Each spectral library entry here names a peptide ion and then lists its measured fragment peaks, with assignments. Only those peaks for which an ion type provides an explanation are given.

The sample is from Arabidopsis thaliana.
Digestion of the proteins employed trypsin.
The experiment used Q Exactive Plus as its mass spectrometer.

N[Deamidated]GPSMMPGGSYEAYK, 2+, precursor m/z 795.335
129.102[7] = y1-18
130.086[2] = y1-17
136.076[9] = imm(Y)
147.113[5] = y1
157.097[4] = internal PS-28
167.081[6] = internal PS-18
185.092[6] = internal PS
212.102[2] = internal PGG
270.108[2] = b3
298.121[4] = internal PSM-18
310.174[4] = y2
316.132[6] = internal PSM
339.130[12] = b4-18
357.141[3] = b4
381.213[3] = y3
447.174[3] = internal PSMM
470.170[15] = b5-18
488.181[13] = b5
510.256[4] = y4
591.241[8] = internal PGGSYE
601.208[5] = b6-18
619.220[6] = b6
673.322[3] = y5
817.377[3] = y7
874.395[8] = y8
953.432[3] = y9-18
971.445[100] = y9
1084.483[2] = y10-18
1102.483[27] = y10
1233.531[6] = y11
Chance of being right: 0.99

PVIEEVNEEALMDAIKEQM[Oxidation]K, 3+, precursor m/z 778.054
169.134[100] = a2
197.128[87] = b2
310.212[16] = b3
372.177[13] = internal IEE
439.257[14] = b4
533.239[9] = y4-18
568.293[17] = b5
615.341[9] = y5-64
667.375[9] = b6
679.346[20] = y5
792.430[10] = y6
863.462[13] = y7
910.447[8] = b8
938.446[8] = y16-18^2
947.456[14] = y16^2
978.486[25] = y8
1036.515[10] = y18-64^2
1045.529[16] = y9-64
1068.505[18] = y18^2
1109.531[28] = y9
1222.624[13] = y10
1422.688[9] = y12
1665.754[10] = y14
Chance of being right: 0.99

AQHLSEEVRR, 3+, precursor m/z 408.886
86.097[100] = imm(L/I)
101.071[14] = imm(Q)
102.055[31] = imm(E)
110.071[83] = imm(H)
112.087[8] = imm(R-17)
175.119[42] = y1
183.076[25] = b2-17
200.103[13] = b2
215.648[28] = y3^2
342.520[12] = y8^3
388.206[31] = y6^2
444.747[50] = y7^2
513.278[54] = y8^2
568.795[10] = y9-17^2
577.303[8] = y9^2
Chance of being right: 0.99

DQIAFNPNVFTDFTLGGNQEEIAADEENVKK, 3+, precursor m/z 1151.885
244.093[100] = b2
275.208[6] = y2
311.171[13] = internal PNV
357.177[44] = b3
411.187[7] = b4-17
428.214[30] = b4
488.319[4] = y4
575.283[8] = b5
672.305[5] = b6-17
674.316[11] = internal PNVFTD
689.323[7] = b6
746.407[14] = y6
861.431[11] = y7
932.471[12] = y8
1003.505[23] = y9
1116.591[9] = y10
1146.572[4] = b10
1154.552[4] = y21^2
1245.635[9] = y11
1374.673[14] = y12
1383.173[29] = y25^2
1431.691[4] = y26-17^2
1440.183[5] = y26^2
1440.693[14] = y26^2 M+1
1513.733[4] = y27^2
1514.229[12] = y27^2 M+1
1673.800[8] = y15
1713.805[4] = y16-17
1730.821[25] = y16
1843.899[10] = y17
1944.967[8] = y18
2092.023[6] = y19
2093.013[10] = y19 M+1
2207.048[4] = y20
2308.083[4] = y21
2455.142[4] = y22
2456.152[8] = y22 M+1
Chance of being right: 0.99

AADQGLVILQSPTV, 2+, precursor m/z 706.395
101.072[11] = imm(Q)
115.087[6] = a2
143.081[9] = b2
157.097[12] = internal SP-28
171.113[16] = internal GL
185.092[9] = internal SP
198.087[5] = internal QS-18
199.108[31] = internal PT
201.124[12] = y2-18
213.160[7] = internal LV
216.097[6] = internal QS
219.133[26] = y2
242.150[14] = internal LQ
244.092[12] = internal DQ
258.109[10] = b3
270.180[6] = internal GLV
286.139[16] = internal SPT
298.176[13] = y3-18
299.172[9] = internal QGL
301.115[9] = internal DQG
316.186[100] = y3
329.182[9] = internal LQS
355.234[8] = internal ILQ
385.205[10] = y4-18
398.239[5] = internal QGLV
403.219[43] = y4
414.197[7] = internal DQGL
442.265[7] = internal ILQS
443.189[7] = b5
513.268[15] = y5-18
531.277[7] = y5
538.263[8] = b6-18
539.250[7] = b6-17
556.271[19] = b6
626.346[6] = y6-18
627.346[7] = a7
637.326[5] = b7-18
644.360[8] = y6
655.341[22] = b7
739.433[5] = y7-18
768.425[14] = b8
881.503[6] = b9
Chance of being right: 0.99